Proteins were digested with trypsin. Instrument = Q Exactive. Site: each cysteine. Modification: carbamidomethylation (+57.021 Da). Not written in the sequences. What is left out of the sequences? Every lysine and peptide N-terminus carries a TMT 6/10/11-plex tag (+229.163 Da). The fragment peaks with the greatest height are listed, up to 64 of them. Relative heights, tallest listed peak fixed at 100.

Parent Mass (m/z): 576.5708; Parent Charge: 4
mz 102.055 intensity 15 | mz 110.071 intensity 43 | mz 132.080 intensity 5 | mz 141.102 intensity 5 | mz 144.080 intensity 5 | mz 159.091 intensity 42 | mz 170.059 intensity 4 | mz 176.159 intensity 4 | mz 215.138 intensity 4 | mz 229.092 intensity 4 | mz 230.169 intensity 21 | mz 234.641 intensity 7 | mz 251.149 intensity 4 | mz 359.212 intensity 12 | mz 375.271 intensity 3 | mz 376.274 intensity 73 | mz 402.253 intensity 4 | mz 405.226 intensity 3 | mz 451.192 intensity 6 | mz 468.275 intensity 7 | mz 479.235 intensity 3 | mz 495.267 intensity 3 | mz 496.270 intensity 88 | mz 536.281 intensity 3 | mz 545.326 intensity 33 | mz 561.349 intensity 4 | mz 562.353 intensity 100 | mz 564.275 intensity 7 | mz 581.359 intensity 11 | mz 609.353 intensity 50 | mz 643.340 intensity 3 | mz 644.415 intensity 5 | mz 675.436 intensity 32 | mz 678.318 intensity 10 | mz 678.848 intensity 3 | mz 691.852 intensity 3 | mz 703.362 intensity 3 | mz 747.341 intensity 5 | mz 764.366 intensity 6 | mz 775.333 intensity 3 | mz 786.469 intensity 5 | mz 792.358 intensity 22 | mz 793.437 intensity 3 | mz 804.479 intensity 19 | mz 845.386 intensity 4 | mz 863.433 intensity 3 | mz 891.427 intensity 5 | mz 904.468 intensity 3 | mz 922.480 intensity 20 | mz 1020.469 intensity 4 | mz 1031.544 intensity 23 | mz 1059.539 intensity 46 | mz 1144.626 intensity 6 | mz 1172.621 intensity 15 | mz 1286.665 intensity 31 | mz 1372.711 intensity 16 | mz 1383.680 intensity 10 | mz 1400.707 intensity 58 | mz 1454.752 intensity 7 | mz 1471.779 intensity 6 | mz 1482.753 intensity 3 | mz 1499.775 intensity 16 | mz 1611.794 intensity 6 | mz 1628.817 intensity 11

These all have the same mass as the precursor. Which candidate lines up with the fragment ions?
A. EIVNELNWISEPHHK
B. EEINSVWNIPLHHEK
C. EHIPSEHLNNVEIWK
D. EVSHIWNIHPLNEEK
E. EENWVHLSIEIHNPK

C.

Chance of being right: 99%
What each peak is: 102.055 (imm E) | 110.071 (imm H) | 159.091 (imm W) | 229.092 (NN internal) | 230.169 (whole tag) | 251.149 (HI internal) | 359.212 (b1) | 376.274 (y1) | 451.192 (PSEH internal) | 468.275 (a2) | 479.235 (HLNN internal) | 496.270 (b2) | 545.326 (y2-NH3) | 562.353 (y2) | 564.275 (PSEHL internal) | 581.359 (a3) | 609.353 (b3) | 675.436 (y3) | 678.318 (PSEHLN internal) | 691.852 (b10-H2O^2) | 786.469 (y4-H2O) | 793.437 (b5) | 804.479 (y4) | 904.468 (b6-H2O) | 922.480 (b6) | 1031.544 (a7) | 1059.539 (b7) | 1144.626 (a8) | 1172.621 (b8) | 1286.665 (b9) | 1372.711 (a10) | 1383.680 (b10-NH3) | 1400.707 (b10) | 1471.779 (a11) | 1482.753 (b11-NH3) | 1499.775 (b11) | 1611.794 (b12-NH3) | 1628.817 (b12)